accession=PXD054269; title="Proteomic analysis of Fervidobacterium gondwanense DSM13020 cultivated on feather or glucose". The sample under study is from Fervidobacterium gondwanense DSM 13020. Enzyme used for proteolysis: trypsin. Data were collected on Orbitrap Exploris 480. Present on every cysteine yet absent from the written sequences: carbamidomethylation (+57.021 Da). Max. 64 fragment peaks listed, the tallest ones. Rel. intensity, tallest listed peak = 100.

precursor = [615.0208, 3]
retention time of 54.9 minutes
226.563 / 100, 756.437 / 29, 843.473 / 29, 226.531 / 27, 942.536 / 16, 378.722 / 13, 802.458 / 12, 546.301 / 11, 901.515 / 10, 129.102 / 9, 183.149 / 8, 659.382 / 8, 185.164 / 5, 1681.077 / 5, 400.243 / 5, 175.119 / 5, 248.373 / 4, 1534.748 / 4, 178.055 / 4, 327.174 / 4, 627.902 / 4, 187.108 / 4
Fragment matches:
175.119  y1
187.108  VS internal
378.722  y7^2
546.301  y5
659.382  y6
756.437  y7
802.458  b8
843.473  y8
901.515  b9
942.536  y9
Likeliest peptide: KVVITGM[Oxidation]GVVSPLGNSIR - probable, 90%
Modifications: oxidation on M7; Theoretical neutral mass: 1842.0397 Da; Mass error: +0.5 ppm; Matched intensity: 43%; Backbone bonds with an ion: 7 of 17; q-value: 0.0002; From protein: 3-oxoacyl-[acyl-carrier-protein] synthase 2 (SAMN02745226_00606, A0A1M7S6Z7); Protein positions: 3-20